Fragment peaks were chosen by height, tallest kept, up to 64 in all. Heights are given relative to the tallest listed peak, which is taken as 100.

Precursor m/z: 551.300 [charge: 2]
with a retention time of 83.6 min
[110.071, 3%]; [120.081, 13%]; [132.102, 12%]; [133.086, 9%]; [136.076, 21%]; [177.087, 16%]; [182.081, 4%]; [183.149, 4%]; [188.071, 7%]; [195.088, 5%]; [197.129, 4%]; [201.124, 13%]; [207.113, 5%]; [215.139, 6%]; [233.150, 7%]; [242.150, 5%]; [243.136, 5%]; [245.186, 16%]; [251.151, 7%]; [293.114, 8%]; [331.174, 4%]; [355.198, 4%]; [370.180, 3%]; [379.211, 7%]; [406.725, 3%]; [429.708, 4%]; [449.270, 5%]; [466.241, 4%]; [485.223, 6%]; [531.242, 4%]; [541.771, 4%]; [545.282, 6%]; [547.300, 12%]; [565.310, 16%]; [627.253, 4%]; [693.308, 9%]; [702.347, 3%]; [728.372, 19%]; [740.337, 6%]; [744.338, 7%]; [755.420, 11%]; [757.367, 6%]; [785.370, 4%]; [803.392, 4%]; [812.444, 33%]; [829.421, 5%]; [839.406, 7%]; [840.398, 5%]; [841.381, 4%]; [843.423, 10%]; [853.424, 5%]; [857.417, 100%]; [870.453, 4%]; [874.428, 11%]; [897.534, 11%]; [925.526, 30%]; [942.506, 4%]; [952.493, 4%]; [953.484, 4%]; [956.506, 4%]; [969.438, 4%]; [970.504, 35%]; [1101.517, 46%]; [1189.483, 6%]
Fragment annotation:
- b7, 857.417
- b8, 970.504
- immonium Y, 136.076
- b6, 728.372
- y2, 245.186
- b5, 565.310
- y1, 132.102
- b5-H2O, 547.300
- internal YE, 293.114
- b2, 251.151
- b3, 379.211
- b7-H2O, 839.406
- internal EL-CO, 215.139
- internal EL, 243.136
- a7, 829.421
- b4, 466.241
- b8-H2O, 952.493
- a8, 942.506
- immonium H, 110.071
Plausible peptides:
1. IHQSVYELI, high
Molecular formula: C51H80N12O15
Monoisotopic mass: 1100.5866 Da
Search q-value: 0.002
Source protein: Aryl hydrocarbon receptor (AHR, P35869)
Protein's organism: Homo sapiens

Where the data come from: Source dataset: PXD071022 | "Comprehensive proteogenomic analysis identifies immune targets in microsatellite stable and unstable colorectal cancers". Taxonomy: Homo sapiens. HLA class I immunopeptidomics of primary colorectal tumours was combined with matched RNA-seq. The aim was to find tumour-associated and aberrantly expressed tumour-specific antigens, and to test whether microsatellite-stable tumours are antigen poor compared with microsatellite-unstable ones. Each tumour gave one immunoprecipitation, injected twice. Sample conditions: material: primary tumor tissue (colon); clinical group: colorectal adenocarcinoma; extract: HLA class I peptides (W6/32 immunoprecipitation). A protease was not used on the sample before the peptides were measured. The mass spectrometer was Orbitrap Ascend.